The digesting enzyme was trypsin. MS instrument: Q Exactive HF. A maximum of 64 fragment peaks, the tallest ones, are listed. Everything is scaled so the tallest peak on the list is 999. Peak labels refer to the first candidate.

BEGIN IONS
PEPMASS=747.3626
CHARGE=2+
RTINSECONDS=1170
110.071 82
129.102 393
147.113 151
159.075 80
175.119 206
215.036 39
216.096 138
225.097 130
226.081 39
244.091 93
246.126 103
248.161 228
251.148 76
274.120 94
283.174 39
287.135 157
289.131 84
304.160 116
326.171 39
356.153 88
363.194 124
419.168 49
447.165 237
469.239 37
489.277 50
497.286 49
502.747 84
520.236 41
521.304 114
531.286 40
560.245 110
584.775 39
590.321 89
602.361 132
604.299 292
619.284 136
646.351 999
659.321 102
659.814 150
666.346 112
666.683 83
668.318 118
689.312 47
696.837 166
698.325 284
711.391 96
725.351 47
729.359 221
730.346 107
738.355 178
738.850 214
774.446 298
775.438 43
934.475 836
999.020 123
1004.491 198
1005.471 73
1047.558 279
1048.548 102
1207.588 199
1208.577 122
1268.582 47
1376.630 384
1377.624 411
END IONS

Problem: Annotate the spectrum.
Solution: 159.08 [b2+], 175.12 [y1+], 246.13 [internal C[Carbamidomethyl]I-CO], 274.12 [internal C[Carbamidomethyl]I], 287.14 [b3+], 289.13 [internal C[Carbamidomethyl]K], 363.19 [y3+], 419.17 [a4+], 447.17 [b4+], 531.29 [y5-H2O+], 560.25 [b5+], 604.30 [y10++], 646.35 [y6+], 659.32 [y11-H2O++], 659.81 [y11-NH3++], 668.32 [y11++], 696.84 [y12++], 738.36 [precursor-H2O++], 738.85 [precursor-NH3++], 774.45 [y7+], 934.48 [y8+], 1047.56 [y9+], 1207.59 [y10+]

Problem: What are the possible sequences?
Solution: TGQC[Carbamidomethyl]IC[Carbamidomethyl]KPSVTSR
Confidence in the match: almost certain

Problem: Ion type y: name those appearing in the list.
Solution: y1, y3, y6, y7, y8, y9, y10, y11 and y12.

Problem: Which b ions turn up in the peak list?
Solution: b2, b3, b4 and b5.